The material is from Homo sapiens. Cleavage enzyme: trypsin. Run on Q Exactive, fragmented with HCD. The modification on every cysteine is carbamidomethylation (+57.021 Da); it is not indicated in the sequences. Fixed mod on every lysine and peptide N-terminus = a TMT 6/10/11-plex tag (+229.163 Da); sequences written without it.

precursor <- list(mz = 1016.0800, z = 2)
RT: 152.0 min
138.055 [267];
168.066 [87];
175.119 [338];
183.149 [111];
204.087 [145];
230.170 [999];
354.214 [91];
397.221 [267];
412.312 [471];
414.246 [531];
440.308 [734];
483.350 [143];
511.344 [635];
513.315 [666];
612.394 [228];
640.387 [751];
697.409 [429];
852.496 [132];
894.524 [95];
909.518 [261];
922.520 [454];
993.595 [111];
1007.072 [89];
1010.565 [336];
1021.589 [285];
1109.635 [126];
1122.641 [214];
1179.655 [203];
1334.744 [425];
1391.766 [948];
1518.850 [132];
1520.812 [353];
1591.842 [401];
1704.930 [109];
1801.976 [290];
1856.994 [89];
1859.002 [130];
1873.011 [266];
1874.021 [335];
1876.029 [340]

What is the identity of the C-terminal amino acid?
The residue is arginine (R).

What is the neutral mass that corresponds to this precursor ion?
Applying (m/z − 1.00728) × 2 yields 2030.145 Da.

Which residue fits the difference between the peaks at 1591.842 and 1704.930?
Difference 113.088, in line with leucine or isoleucine (L/I) (residue mass 113.084).

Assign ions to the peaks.
y(1): 175.119
y(4): 414.246
y(5): 513.315
y(8): 852.496
y(9): 909.518
y(10): 1010.565
y(11): 1109.635
y(13): 1334.744
y(14): 1391.766
y(15): 1520.812
y(16): 1591.842
y(17): 1704.930
b(2): 440.308
b(3): 511.344
b(4): 640.387
b(5): 697.409
b(7): 922.520
b(8): 1021.589
b(9): 1122.641
b(10): 1179.655
b(13): 1518.850
y(4)-NH3: 397.221
a(2): 412.312
a(3): 483.350
a(4): 612.394
a(7): 894.524
a(8): 993.595
precursor-H2O 2+: 1007.072
whole tag: 230.170

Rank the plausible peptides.
PLAEGPQVTGPIEVPAAR
Probability: 0.99

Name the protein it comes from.
Cysteine-rich protein 2 (CRIP2, P52943), residues 80 to 97.

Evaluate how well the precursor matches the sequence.
Since the calculated m/z is 1016.0754, the error works out to +4.5 ppm.